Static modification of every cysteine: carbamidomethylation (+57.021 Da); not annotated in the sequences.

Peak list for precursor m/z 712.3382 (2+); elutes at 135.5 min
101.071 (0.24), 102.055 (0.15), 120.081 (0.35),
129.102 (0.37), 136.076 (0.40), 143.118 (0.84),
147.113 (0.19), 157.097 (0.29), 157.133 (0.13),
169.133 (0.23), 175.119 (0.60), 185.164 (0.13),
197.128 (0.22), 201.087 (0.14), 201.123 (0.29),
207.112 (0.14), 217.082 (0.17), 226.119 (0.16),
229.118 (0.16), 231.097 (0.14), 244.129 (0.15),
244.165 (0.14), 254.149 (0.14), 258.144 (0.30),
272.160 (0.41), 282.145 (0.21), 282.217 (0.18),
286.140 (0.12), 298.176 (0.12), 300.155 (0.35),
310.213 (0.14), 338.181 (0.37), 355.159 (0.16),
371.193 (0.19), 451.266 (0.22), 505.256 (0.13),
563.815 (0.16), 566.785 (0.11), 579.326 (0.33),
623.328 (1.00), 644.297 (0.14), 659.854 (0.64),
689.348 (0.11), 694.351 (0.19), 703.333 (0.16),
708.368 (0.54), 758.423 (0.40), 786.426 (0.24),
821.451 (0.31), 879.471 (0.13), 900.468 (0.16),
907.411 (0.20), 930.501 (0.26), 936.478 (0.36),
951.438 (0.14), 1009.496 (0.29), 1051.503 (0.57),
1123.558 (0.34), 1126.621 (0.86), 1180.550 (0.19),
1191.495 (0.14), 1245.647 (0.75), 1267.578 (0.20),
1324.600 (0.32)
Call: VGSEDDLEQLYR
Probability: 99%
Modified residues: none; Monoisotopic mass: 1422.6627 Da; Precursor error: -0.6 ppm; Matched intensity: 35%; Order not fixed by the main ion series: none
Annotation:
175.119,y1
1051.503,y8
708.368,y5
136.076,imm(Y)
338.181,y2
129.102,a2
936.478,y7
579.326,y4
1324.600,y11
821.451,y6
157.097,b2
101.071,imm(Q)
451.266,y3
1267.578,y10
1180.550,y9
371.193,internal-LEQ
703.333,parent-H2O^2
355.159,b4-H2O
226.119,b3-H2O
102.055,imm(E)
244.129,b3

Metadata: The sample: organism: Synechococcus; treatment: uninfected. Digestion enzyme: trypsin. MS instrument: Q Exactive | fragmentation: HCD.